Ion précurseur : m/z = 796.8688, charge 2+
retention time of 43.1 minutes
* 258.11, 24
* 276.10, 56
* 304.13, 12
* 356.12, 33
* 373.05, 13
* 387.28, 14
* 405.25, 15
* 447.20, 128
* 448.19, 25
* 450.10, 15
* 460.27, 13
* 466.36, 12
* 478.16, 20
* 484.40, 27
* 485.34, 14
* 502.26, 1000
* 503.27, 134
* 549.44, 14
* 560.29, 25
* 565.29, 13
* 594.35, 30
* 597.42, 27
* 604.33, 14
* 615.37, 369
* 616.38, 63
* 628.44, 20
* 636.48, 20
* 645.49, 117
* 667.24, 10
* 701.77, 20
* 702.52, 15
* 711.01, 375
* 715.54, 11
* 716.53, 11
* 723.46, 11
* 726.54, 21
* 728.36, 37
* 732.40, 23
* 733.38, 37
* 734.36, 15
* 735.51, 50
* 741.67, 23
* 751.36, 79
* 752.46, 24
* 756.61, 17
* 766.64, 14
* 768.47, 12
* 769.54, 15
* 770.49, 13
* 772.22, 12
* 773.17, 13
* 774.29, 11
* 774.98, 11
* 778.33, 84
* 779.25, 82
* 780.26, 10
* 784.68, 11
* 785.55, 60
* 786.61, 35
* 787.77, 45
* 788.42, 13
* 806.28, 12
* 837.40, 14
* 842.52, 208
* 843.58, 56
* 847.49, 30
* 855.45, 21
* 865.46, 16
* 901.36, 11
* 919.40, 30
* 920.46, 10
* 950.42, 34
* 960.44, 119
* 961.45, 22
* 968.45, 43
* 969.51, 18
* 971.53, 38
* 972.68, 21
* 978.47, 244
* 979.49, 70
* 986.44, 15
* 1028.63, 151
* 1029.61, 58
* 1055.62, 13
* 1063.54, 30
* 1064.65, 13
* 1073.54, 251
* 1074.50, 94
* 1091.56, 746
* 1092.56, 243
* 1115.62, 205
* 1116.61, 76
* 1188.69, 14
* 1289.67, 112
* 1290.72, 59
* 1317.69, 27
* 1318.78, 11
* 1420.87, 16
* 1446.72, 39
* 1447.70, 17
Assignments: [(502.26, "y4"), (615.37, "y5"), (728.36, "y6"), (785.55, "y7"), (842.52, "y8"), (971.53, "y9"), (1028.63, "y10"), (1115.62, "y11"), (1289.67, "y12"), (645.49, "y12 2+"), (711.01, "y13 2+"), (751.36, "b7"), (978.47, "b10"), (1091.56, "b11"), (1317.69, "b13"), (1446.72, "b14"), (484.40, "y4-H2O"), (597.42, "y5-H2O"), (733.38, "b7-H2O"), (847.49, "b9-H2O"), (960.44, "b10-H2O"), (1073.54, "b11-H2O"), (594.35, "a6"), (950.42, "a10"), (1063.54, "a11"), (503.27, "y4 iso1"), (616.38, "y5 iso1"), (734.36, "b7-H2O iso1"), (752.46, "b7 iso1"), (786.61, "y7 iso1"), (843.58, "y8 iso1"), (972.68, "y9 iso1"), (979.49, "b10 iso1"), (1029.61, "y10 iso1"), (1074.50, "b11-H2O iso1"), (1092.56, "b11 iso1"), (1116.61, "y11 iso1"), (1290.72, "y12 iso1"), (1318.78, "b13 iso1"), (1447.70, "b14 iso1")]
Plausible peptides:
1) TAMC(+71.04)SGEGGILPEEK | 0.99
Modifications: propionamide on C4
Precursor mass error: +0.5 ppm
Share of listed intensity explained: 80%
Bonds covered: 12 of 14
Protein: Oxidative stress glutamate synthase (CD630_08280, Q18A21)
Protein positions: 185-199
Order not shown by the fragments: T1-A2, P12-E13

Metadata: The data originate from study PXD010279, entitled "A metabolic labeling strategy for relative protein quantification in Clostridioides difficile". The specimen is from Clostridioides difficile 630. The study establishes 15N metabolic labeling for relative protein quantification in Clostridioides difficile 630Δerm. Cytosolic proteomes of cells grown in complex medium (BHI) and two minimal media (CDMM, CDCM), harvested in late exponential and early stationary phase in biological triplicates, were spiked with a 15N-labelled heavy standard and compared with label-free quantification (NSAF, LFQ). The sample: strain: 630Δerm; material: cells; extract: cytosolic protein fraction; medium: brain heart infusion (BHI) complex medium; time: late exponential phase; internal standard: 15N-labelled cells grown on 15N-CDCM. Digestion of the proteins employed trypsin. Fragmentation was carried out by CID, with LTQ Orbitrap Velos as the instrument. The fragment scans are low resolution (about ±0.5 m/z).